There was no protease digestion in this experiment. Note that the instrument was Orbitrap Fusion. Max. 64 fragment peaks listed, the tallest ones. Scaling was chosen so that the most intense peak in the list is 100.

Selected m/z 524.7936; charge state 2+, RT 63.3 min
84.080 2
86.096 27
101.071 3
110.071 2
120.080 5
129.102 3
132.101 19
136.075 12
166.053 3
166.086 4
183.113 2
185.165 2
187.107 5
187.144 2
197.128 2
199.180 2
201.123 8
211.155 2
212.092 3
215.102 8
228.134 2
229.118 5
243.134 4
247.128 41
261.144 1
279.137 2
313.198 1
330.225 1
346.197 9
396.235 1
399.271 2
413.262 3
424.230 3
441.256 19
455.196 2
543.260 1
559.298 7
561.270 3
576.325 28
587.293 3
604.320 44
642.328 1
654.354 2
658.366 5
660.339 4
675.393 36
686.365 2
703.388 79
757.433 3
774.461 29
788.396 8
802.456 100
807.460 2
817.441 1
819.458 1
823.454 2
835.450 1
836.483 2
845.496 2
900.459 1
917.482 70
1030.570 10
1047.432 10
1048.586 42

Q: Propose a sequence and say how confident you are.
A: RVGQYVVDL
Conf.: secure, 99%

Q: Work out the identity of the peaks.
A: 86.096 (imm. L/I), 101.071 (imm. Q), 132.101 (y1), 136.075 (imm. Y), 187.107 (internal-VD-CO), 215.102 (internal-VD), 229.118 (y2-H2O), 247.128 (y2), 313.198 (b3), 346.197 (y3), 413.262 (a4), 424.230 (b4-NH3), 441.256 (b4), 576.325 (a5), 587.293 (b5-NH3), 604.320 (b5), 675.393 (a6), 686.365 (b6-NH3), 703.388 (b6), 774.461 (a7), 802.456 (b7), 900.459 (b8-NH3), 917.482 (b8)

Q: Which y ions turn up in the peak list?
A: y1, y2 and y3.

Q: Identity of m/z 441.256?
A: m/z 441.256 is labelled b4, which refers to the first 4 residues (RVGQ), charge 1+.